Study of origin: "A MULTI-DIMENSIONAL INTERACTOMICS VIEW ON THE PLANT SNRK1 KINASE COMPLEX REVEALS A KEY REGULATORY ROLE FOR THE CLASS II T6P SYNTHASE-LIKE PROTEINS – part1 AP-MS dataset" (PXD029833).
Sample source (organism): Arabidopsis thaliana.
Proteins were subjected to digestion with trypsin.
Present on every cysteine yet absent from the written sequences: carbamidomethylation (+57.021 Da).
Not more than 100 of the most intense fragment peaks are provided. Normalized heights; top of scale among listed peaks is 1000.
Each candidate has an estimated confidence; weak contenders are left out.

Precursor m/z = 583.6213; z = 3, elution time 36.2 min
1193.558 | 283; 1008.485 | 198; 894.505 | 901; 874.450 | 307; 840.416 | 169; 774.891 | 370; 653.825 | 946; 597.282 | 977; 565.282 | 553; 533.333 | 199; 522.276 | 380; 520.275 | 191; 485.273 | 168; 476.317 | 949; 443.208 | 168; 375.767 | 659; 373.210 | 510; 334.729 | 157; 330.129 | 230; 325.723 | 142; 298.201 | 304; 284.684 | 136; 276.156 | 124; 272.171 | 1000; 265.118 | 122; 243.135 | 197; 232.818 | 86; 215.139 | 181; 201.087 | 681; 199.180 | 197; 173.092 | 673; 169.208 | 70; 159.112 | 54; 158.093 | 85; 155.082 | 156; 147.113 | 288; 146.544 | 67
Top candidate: AEELLGQCAEKFPEK - confident, 99%
Modifications: only the fixed ones; Calculated monoisotopic mass: 1747.8451 Da; Mass error: -1.7 ppm; Intensity explained: 47%; Cleavages seen: 9 of 14; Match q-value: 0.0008; Neutral mass: 1747.842 Da
Fragment annotation:
147.113 y1
173.092 a2
201.087 b2
215.139 internal EL-CO
243.135 internal EL
276.156 y2
330.129 b3
373.210 y3
443.208 b4
520.275 y4
597.282 y10^2
653.825 y11^2
774.891 y13^2
1008.485 y8
1193.558 y10